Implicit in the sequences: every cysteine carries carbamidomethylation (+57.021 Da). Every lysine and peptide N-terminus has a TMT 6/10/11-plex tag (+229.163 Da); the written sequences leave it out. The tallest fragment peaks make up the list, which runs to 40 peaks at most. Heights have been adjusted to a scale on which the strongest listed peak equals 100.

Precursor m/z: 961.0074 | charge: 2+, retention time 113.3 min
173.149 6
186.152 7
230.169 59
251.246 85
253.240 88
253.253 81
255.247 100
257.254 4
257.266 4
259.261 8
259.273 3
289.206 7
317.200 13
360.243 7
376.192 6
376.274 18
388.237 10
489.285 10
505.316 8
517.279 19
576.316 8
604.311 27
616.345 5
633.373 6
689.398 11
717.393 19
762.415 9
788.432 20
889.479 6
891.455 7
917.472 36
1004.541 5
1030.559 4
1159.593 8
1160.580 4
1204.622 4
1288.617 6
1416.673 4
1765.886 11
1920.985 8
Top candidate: not identified

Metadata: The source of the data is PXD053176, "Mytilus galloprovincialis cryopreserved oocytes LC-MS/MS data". Biological source: Mytilus galloprovincialis. The sample: material: oocytes; multiplexed conditions: seawater control, DMSO 1.5 M, ethylene glycol 1.5 M, each cryoprotectant with flash freezing or monitored slow freezing; fraction: 1. Proteins were cut into peptides with trypsin. Acquisition instrument: LTQ Orbitrap Elite.